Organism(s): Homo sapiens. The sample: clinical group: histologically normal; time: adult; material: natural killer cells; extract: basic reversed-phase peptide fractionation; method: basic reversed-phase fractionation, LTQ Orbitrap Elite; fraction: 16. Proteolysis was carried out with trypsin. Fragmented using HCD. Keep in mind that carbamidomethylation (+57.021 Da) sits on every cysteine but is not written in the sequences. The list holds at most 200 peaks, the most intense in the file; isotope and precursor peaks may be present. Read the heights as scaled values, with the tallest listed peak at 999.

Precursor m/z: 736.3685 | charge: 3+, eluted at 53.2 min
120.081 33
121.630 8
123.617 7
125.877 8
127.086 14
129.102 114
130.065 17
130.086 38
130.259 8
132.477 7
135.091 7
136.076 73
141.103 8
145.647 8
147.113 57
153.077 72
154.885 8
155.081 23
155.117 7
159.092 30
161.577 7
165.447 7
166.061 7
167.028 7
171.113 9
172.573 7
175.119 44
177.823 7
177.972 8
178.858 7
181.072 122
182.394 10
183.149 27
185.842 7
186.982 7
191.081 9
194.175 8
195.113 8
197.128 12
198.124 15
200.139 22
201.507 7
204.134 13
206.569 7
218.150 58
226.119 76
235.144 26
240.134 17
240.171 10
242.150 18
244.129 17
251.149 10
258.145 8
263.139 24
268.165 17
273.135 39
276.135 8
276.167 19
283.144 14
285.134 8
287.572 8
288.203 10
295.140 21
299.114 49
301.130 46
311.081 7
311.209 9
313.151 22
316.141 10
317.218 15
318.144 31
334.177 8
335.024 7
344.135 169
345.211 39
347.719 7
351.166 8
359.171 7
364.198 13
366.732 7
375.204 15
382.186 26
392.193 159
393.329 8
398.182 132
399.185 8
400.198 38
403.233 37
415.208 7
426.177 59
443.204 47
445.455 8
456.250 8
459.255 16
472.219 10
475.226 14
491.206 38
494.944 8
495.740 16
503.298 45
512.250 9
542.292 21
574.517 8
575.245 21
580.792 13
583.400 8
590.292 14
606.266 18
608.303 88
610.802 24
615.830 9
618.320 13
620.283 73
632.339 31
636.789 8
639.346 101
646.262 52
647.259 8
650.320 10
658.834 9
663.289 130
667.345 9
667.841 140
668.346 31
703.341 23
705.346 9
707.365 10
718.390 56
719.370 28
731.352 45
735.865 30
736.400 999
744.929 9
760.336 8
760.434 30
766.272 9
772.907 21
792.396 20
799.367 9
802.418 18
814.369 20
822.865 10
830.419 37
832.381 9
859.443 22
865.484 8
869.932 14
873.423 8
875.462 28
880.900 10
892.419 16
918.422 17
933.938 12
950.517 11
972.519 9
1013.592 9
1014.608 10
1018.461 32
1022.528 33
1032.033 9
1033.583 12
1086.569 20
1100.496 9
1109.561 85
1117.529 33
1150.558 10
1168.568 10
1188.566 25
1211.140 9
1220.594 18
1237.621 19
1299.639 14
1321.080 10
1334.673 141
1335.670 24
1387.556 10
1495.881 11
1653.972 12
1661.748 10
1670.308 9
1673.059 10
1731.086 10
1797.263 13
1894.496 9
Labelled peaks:
y1: 147.113
y2: 218.150
y3: 317.218
y4: 503.298
y5: 632.339
y6: 760.434
y7: 875.462
y8: 1022.528
y9: 1109.561
y10: 1237.621
y11: 1334.673
y11²⁺: 667.841
y13²⁺: 772.907
b1: 181.072
b2: 344.135
b2²⁺: 172.573
b3: 443.204
b4: 606.266
b5: 663.289
b6: 760.336
b7: 873.423
y1-H2O: 129.102
y1-NH3: 130.086
y2-H2O: 200.139
y10-NH3: 1220.594
y10-NH3²⁺: 610.802
y11-H2O²⁺: 658.834
a1: 153.077
a2: 316.141
a3: 415.208
internal-GPL: 268.165
internal-PQS-H2O: 295.140
internal-PQS: 313.151
internal-YGP: 318.144
internal-PQSFD: 575.245
internal-PQSFDK: 703.341
F immonium: 120.081
Y immonium: 136.076
W immonium: 159.092
y11²⁺+i: 668.346
y11+i: 1335.670
Putative peptide: (carb)-HYVYGPLPQSFDKEWVAK [near certain, 99%]
Mods: carbamylation on the N-terminus; Elemental formula: C105H147N25O28; Calculated mass: 2206.0847 Da; Mass error: -0.5 ppm; Intensity explained: 34%; Backbone bonds with an ion: 17 of 17; Taxon: Homo sapiens; Neutral mass: 2206.084 Da; Order not fixed by the main ion series: none